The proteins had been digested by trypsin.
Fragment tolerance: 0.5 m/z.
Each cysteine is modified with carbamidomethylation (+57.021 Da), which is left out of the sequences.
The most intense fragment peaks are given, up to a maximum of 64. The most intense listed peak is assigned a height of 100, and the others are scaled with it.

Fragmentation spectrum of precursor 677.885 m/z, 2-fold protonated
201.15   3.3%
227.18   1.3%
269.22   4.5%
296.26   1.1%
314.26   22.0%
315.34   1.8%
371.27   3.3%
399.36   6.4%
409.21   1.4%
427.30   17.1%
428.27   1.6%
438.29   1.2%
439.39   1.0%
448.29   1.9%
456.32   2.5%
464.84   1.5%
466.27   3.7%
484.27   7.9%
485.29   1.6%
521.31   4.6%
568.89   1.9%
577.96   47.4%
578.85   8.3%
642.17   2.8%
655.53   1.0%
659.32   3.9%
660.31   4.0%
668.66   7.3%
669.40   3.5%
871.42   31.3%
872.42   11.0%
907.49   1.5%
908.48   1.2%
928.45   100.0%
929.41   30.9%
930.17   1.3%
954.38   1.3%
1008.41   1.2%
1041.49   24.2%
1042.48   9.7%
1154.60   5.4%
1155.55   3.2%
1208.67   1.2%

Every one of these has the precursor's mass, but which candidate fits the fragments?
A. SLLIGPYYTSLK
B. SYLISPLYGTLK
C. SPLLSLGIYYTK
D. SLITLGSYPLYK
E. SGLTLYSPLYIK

The answer is SLLIGPYYTSLK, option A. Count of matched b and y ions: 15 for A, 2 for B, 2 for C, 7 for D and 1 for E.

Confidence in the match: 0.99
Peak labels: {"b2+": 201.15, "b3+": 314.26, "a4+": 399.36, "b4-H2O+": 409.21, "b4+": 427.30, "b4+ iso1": 428.27, "y4+": 448.29, "a5+": 456.32, "b5-H2O+": 466.27, "b5+": 484.27, "b5+ iso1": 485.29, "y9++": 521.31, "y10++": 577.96, "y7+": 871.42, "y7+ iso1": 872.42, "b8+": 907.49, "y8+": 928.45, "y8+ iso1": 929.41, "y9+": 1041.49, "y9+ iso1": 1042.48, "y10+": 1154.60, "y10+ iso1": 1155.55, "b11+": 1208.67}